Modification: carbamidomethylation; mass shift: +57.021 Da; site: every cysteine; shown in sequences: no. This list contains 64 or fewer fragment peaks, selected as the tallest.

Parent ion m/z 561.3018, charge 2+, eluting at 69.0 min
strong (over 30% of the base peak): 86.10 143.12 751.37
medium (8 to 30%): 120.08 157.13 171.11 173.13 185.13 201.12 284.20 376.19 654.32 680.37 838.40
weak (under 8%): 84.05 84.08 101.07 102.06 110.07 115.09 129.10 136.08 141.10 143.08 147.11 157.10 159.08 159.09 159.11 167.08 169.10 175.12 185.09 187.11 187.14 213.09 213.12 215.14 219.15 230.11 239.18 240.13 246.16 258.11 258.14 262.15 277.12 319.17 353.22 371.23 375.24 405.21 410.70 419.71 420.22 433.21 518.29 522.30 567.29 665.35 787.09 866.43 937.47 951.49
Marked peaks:
175.12  y1
319.17  y3
420.22  y4
567.29  y5
654.32  y6
751.37  y7
376.19  y7^2+
838.40  y8
419.71  y8^2+
951.49  y9
171.11  b2
284.20  b3
371.23  b4
410.70  y8-H2O^2+
353.22  b4-H2O
143.12  a2
157.10  int(SP-CO)
167.08  int(SP-H2O)
173.13  int(LS-CO)
185.09  int(SP)
201.12  int(LS)
433.21  int(PSFT)
86.10  imm L/I
120.08  imm F
Best candidate: GILSPSFTSGR (99%)
Modifications: none | Backbone bonds with an ion: 8 of 10 | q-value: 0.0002 | Protein: unspecific monooxygenase (LOC127377913, A0A8C4GY36) | Position in protein: 134-144 | Protein's organism: Dicentrarchus labrax | Precursor neutral mass: 1120.589 Da | Order not fixed by the main ion series: G1-I2, S9-G10

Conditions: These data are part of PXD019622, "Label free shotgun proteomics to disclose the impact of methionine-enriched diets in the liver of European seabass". Taxonomy: Dicentrarchus labrax. Sample conditions: material: liver; time: 85 days of feeding. Proteolysis was carried out with trypsin. Instrument used: Q Exactive.